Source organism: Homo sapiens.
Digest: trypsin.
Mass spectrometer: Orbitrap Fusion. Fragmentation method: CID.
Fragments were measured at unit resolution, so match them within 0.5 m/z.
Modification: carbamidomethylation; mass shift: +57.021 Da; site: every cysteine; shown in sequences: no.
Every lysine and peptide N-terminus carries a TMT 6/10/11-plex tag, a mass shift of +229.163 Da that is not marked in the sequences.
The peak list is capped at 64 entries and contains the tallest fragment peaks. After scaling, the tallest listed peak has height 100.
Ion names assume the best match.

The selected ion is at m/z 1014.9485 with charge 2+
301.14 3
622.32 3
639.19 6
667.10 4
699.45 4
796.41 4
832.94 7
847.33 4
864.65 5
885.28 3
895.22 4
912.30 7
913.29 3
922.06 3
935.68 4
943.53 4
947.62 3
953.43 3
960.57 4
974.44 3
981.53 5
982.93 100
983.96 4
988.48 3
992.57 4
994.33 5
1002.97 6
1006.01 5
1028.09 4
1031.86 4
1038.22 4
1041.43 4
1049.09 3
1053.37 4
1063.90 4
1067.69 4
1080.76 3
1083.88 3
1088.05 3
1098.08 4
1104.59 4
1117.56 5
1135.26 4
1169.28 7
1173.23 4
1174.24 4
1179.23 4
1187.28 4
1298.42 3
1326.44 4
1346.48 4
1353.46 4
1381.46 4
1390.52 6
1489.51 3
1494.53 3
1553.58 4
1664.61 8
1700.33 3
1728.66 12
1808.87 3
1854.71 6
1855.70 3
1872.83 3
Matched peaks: 639.19 -> y4; 912.30 -> y7 +GSE; 1041.43 -> y8 +E; 1298.42 -> y10 +EQ; 1728.66 -> y13 +PWM(+15.99); 301.14 -> b1 +A; 988.48 -> b6; 1117.56 -> b7 +E; 1390.52 -> b10 +GSE; 1553.58 -> b11 +Y; 1854.71 -> b13 +WD; 895.22 -> y7-NH3; 1006.01 -> precursor-H2O^2+; 913.29 -> y7 M+1; 1855.70 -> b13 M+1
Candidate: APWM(+15.99)EQEGSEYWDR
Confidence: high
Chemical formula: C87[13C]4H126N21[15N]O29S; Calculated mass: 2027.8886 Da; Error: -3.0 ppm; Intensity explained: 20%; Bond coverage: 7 of 13; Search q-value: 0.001